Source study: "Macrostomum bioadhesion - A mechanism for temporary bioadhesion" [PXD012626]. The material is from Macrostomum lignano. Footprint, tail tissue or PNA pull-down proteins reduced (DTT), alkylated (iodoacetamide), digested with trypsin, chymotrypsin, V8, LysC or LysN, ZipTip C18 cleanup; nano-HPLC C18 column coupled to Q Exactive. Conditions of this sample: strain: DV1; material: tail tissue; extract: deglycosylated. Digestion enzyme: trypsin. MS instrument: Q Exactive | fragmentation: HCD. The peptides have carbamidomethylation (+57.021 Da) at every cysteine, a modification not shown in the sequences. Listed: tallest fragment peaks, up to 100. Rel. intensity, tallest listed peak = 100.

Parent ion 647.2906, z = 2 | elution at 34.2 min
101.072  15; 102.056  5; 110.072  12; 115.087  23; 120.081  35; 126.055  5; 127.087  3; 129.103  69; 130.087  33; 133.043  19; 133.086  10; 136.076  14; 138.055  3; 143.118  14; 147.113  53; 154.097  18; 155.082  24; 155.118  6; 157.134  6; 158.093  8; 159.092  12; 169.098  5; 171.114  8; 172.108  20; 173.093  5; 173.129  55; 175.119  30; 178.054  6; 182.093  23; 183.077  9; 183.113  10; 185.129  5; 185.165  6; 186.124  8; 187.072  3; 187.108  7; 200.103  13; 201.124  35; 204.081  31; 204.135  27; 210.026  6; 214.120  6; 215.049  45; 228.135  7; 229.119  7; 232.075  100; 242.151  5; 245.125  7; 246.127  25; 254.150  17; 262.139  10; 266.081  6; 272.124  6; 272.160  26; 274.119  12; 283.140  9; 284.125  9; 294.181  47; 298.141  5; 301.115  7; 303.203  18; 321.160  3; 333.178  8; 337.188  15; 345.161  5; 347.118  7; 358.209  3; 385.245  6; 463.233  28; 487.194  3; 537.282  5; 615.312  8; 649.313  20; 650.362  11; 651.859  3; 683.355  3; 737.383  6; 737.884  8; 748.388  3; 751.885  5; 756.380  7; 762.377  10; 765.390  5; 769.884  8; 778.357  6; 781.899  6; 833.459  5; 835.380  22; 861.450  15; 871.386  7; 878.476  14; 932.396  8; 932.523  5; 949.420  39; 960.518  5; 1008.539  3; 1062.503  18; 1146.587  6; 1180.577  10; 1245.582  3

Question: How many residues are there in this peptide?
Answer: Its length is 11 residues.

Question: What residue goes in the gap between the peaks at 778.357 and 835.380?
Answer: The gap comes to 57.023. The residue that fits is glycine (G), residue mass 57.021.

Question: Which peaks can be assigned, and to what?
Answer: {"y1 +K": 147.11, "y2 +G": 204.14, "y3 +V": 303.20, "y4 +C": 463.23, "y5 +W": 649.31, "y6 +E": 778.36, "y7 +G": 835.38, "y8 +N": 949.42, "y9 +I": 1062.50, "b2 +AC": 232.08, "b3 +I": 345.16, "y1-H2O": 129.10, "y1-NH3": 130.09, "y2-H2O": 186.12, "y2-NH3": 187.11, "y8-NH3": 932.40, "a2": 204.08, "internal-NGE": 301.12, "internal-NGEW": 487.19, "imm(E)": 102.06, "imm(C(cam))": 133.04, "imm(W)": 159.09}

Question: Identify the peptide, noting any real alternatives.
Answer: ACINGEWCVGK
Confidence in the match: near certain
Not ruled out: -

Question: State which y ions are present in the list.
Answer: y1, y2, y3, y4, y5, y6, y7, y8 and y9.